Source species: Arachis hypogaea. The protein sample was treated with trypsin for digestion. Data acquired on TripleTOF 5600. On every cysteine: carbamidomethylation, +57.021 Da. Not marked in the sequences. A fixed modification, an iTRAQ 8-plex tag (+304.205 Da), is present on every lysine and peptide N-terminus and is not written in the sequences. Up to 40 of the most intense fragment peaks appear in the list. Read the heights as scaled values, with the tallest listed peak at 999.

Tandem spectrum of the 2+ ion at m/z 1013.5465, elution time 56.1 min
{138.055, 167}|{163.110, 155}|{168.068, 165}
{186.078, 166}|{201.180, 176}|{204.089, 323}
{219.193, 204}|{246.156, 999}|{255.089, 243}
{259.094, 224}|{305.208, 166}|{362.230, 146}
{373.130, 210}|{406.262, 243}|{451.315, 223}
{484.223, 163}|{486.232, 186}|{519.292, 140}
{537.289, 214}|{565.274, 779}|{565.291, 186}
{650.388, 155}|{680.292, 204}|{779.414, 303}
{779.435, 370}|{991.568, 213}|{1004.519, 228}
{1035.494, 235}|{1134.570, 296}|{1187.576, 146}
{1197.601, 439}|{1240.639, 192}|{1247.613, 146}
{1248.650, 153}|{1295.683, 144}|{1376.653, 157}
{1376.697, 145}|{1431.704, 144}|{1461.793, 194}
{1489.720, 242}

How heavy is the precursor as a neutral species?
Take the m/z, subtract 1.00728, multiply what remains by 2, and you get 2025.078 Da.

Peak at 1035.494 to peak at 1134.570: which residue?
The residue matching the gap of 99.076 is valine (V), residue mass 99.068.

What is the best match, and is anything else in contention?
TMLEIVNQLDGFDAR, very high, 99%

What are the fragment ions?
y_2 246.156; b_1 406.262; b_2-H2O 519.292; y_5 565.274; b_3 650.388; y_6 680.292; b_4 779.435; b_6 991.568; precursor-H2O²⁺ 1004.519; y_9 1035.494; y_10 1134.570; y_11 1247.613; y_12 1376.697; b_10 1461.793

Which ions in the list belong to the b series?
b1, b3, b4, b6 and b10.

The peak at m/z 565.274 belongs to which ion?
You are looking at y_5 at m/z 565.274, which corresponds to the last 5 residues (GFDAR), charge 1+.

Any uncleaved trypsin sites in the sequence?
It has none.

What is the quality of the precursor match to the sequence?
That is an error of +13.6 ppm, since the calculated m/z is 1013.5327.